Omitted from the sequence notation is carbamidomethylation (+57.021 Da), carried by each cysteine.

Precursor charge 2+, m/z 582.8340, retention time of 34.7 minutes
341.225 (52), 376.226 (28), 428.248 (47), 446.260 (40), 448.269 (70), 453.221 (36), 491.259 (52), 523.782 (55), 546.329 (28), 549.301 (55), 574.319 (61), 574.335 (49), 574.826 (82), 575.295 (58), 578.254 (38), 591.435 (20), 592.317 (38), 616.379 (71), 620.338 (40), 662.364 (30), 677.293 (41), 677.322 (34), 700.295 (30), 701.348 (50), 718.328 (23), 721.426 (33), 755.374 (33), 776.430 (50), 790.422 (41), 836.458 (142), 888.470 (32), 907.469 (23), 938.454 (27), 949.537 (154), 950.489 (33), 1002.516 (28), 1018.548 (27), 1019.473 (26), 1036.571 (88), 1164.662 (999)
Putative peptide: KSLGYAVGEIK
Confidence in the match: toss-up, 50%
Not ruled out: KSLGYAVGELK (toss-up, 50%)
Leucine and isoleucine cannot be told apart here.
Assigned peaks for the leading candidate:
| m/z | ion |
|---|---|
| 428.248 | y4-H2O |
| 446.260 | y4 |
| 549.301 | b5 |
| 574.319 | precursor-NH3++ |
| 574.826 | precursor-NH3++ iso1 |
| 620.338 | b6 |
| 776.430 | b8 |
| 836.458 | y8 |
| 949.537 | y9 |
| 1018.548 | b10 |
| 1036.571 | y10 |
| 1164.662 | precursor |

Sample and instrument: Biological source: Flavobacterium johnsoniae. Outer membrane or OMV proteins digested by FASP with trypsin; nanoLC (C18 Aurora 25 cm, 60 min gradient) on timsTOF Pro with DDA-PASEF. Recorded for this sample: medium: CYE medium. Peptides were produced with trypsin as the protease. The experiment used timsTOF Pro as its mass spectrometer.